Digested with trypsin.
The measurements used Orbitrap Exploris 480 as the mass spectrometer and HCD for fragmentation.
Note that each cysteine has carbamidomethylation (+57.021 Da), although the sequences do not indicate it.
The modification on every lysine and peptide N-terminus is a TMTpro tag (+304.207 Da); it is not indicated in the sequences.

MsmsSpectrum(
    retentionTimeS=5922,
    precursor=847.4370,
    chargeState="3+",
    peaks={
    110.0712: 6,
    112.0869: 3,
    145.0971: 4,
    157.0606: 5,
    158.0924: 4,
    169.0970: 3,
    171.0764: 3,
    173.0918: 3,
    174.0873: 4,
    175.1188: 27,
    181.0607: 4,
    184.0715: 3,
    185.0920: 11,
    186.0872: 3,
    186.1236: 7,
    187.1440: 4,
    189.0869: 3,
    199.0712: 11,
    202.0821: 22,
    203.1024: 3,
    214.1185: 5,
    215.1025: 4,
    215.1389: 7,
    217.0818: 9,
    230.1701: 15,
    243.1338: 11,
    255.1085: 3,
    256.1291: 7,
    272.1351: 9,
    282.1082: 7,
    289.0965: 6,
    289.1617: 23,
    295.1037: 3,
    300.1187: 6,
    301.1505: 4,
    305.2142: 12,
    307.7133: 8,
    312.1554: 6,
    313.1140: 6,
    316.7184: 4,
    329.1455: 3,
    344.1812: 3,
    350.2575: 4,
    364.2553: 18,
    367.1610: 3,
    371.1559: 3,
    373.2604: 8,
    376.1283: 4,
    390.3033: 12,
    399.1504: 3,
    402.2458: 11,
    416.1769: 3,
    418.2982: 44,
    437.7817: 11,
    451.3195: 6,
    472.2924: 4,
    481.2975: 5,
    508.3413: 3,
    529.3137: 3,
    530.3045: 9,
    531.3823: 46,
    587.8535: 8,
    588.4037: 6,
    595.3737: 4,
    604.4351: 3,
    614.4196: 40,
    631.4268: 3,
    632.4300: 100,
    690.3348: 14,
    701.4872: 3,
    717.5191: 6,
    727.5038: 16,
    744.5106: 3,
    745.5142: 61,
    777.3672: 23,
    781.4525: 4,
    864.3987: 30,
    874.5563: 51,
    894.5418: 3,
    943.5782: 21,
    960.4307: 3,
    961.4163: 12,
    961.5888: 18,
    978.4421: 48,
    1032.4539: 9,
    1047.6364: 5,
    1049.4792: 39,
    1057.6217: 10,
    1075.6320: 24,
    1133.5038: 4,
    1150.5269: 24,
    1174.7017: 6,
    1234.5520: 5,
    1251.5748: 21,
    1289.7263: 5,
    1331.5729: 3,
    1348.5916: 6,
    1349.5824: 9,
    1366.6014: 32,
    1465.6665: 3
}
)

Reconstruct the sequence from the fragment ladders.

The precursor is at m/z 847.4370, its charge is 3+, and its neutral mass is 2539.289 Da.

The y ions, taken from the C-terminus, build up from water plus a proton (19.018):
y1 175.1188: +156.1010 = R
y2 289.1617: +114.0429 = N
y3 402.2458: +113.0841 = L/I
y4 530.3045: +128.0587 = Q
y5 690.3348: +160.0303 = C(+57.02)
y6 777.3672: +87.0324 = S
y7 864.3987: +87.0315 = S
y8 978.4421: +114.0434 = N
y9 1049.4792: +71.0371 = A
y10 1150.5269: +101.0477 = T
y11 1251.5748: +101.0479 = T
y12 1366.6014: +115.0266 = D
y13 1465.6665: +99.0651 = V
MH+ exceeds the last y ion by 1074.63, corresponding to unidentified residues

We read the b series from the N-terminus, starting from a proton (1.007):
b1 418.2982: +417.2909 = L/I with the terminal +304.21
b2 531.3823: +113.0841 = L/I
b3 632.4300: +101.0477 = T
b4 745.5142: +113.0842 = L/I
b5 874.5563: +129.0421 = E
b6 961.5888: +87.0325 = S
b7 1075.6320: +114.0432 = N
b8 1174.7017: +99.0697 = V
b9 1289.7263: +115.0246 = D

The matching peptide is ILTLESNVDTTANSSCQINR; 2539.287 Da is its calculated mass. The steps do not tell L from I, so the letters chosen there are not shown by the ladders.

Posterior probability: 99%
Peak labels:
- 632.43: b3
- 745.51: b4
- 874.56: b5
- 978.44: y8
- 531.38: b2
- 418.30: b1
- 614.42: b3-H2O
- 1049.48: y9
- 1366.60: y12
- 864.40: y7
- 175.12: y1
- 1150.53: y10
- 1075.63: b7
- 289.16: y2
- 777.37: y6
- 202.08: internal-SN
- 943.58: b6-H2O
- 1251.57: y11
- 961.59: b6
- 727.50: b4-H2O
- 690.33: y5
- 390.30: a1
- 961.42: y8-NH3
- 305.21: cleaved tag
- 199.07: internal-ES-H2O
- 243.13: internal-LE
- 402.25: y3
- 185.09: internal-TT-H2O
- 1057.62: b7-H2O
- 1032.45: y9-NH3
- 272.14: y2-NH3
- 1349.58: y12-NH3
- 530.30: y4
- 217.08: internal-ES
- 215.14: internal-LT
- 186.12: internal-NV-CO
- 289.10: internal-CQ
- 1348.59: y12-H2O
- 1174.70: b8
- 717.52: a4
- 214.12: internal-NV
- 1234.55: y11-NH3
- 1289.73: b9
- 1047.64: a7
- 187.14: internal-LT-CO
- 1133.50: y10-NH3
- 145.10: internal-TA-CO
- 301.15: internal-SNV
- 174.09: internal-SN-CO
- 158.09: y1-NH3
- 215.10: internal-VD
- 376.13: internal-SCQ
- 112.09: immonium R-NH3
- 604.44: a3
- 173.09: internal-TA
- 184.07: internal-SN-H2O
- 1465.67: y13
- 329.15: internal-NVD
- 416.18: internal-SNVD
- 960.43: y8-H2O
- 344.18: internal-TLE
- 189.09: internal-ES-CO
- 186.09: internal-AN
- 203.10: internal-TT